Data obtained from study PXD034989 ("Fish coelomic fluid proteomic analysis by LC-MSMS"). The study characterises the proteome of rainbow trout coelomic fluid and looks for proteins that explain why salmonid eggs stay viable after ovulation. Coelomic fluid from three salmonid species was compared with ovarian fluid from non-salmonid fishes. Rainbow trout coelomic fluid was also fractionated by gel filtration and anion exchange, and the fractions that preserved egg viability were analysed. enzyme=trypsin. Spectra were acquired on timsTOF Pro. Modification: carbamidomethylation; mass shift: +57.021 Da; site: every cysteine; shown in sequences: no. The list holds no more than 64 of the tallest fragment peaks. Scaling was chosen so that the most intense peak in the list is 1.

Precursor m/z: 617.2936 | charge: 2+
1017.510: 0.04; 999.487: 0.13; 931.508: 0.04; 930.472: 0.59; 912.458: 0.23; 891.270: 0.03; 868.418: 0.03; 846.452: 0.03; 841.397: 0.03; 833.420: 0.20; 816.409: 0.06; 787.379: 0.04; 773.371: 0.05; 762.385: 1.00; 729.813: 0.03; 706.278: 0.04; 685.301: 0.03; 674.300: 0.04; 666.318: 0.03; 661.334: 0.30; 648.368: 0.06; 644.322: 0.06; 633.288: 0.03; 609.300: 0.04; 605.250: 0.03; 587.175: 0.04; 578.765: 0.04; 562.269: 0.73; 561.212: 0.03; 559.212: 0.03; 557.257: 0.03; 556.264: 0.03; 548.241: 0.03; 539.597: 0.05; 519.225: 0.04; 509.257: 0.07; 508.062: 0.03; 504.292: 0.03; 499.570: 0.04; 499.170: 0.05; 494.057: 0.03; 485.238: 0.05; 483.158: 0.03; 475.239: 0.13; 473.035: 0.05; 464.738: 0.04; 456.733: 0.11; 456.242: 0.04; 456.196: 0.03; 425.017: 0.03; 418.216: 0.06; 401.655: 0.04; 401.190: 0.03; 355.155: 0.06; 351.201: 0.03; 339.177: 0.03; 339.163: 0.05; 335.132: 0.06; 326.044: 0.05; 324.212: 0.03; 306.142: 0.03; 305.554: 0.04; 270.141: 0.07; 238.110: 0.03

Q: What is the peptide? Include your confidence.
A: ESSPATVSGWGR
Chance of being right: 99%

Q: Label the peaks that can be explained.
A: 762.385 (y7) | 562.269 (y5) | 930.472 (y9) | 661.334 (y6) | 912.458 (y9-H2O) | 833.420 (y8) | 475.239 (y4) | 999.487 (y10-H2O) | 456.733 (y9-H2O(2+)) | 509.257 (y10(2+)) | 270.141 (internal PAT) | 418.216 (y3) | 456.242 (internal PATVS) | 1017.510 (y10) | 401.190 (y3-NH3)

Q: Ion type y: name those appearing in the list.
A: y3, y4, y5, y6, y7, y8, y9 and y10.

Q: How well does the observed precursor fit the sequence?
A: Using the theoretical m/z of 617.2966, one obtains an error of -4.8 ppm.